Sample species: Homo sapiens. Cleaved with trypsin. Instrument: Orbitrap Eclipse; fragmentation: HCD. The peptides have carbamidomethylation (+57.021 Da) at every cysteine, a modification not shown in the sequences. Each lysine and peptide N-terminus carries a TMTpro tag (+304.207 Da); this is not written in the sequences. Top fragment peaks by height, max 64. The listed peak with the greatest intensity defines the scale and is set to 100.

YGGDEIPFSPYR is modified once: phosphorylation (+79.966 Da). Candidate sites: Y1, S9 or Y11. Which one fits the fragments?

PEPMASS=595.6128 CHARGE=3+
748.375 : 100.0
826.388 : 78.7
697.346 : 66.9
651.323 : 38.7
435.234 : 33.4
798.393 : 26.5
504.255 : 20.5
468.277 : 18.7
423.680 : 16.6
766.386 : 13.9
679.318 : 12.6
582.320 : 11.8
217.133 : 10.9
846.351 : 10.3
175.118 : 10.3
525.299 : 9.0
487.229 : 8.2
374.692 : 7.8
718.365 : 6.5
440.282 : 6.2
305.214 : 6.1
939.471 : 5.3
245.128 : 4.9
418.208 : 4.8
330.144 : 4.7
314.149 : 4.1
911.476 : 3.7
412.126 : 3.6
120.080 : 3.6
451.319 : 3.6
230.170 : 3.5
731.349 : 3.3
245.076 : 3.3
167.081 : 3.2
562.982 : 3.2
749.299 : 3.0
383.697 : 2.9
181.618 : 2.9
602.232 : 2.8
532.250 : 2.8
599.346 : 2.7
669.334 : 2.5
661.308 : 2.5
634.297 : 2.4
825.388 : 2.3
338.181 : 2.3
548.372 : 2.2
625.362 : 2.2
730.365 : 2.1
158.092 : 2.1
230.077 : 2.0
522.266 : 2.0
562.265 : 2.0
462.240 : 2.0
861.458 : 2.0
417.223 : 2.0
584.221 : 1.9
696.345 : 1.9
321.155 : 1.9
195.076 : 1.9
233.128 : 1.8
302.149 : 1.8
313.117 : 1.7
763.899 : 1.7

The modification is on S9: YGGDEIPFS[Phospho]PYR. Putting the modification on S9 matches y2 at 338.181 and y3 at 435.234; putting it on Y11 does not. Supporting ion data: b1 at 468.277, b4 at 697.346 and b5 at 826.388. Fit: S9, not Y1.

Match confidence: high
What each peak is:
120.080 Imm-F
158.092 y1-NH3
175.118 y1
217.133 int(PF-CO)
230.077 int(GGD)
245.076 int(DE)
245.128 int(PF)
305.214 cleaved tag
321.155 y2-NH3
338.181 y2
374.692 y6-H3PO4++
412.126 int(PFS[Phospho])
417.223 y3-H2O
418.208 y3-NH3
423.680 y6++
435.234 y3
440.282 a1
468.277 b1
504.255 y4-H3PO4
525.299 b2
582.320 b3
584.221 y4-H2O
602.232 y4
651.323 y5-H3PO4
697.346 b4
748.375 y6-H3PO4
749.299 y5
798.393 a5
826.388 b5
846.351 y6
861.458 y7-H3PO4
911.476 a6
939.471 b6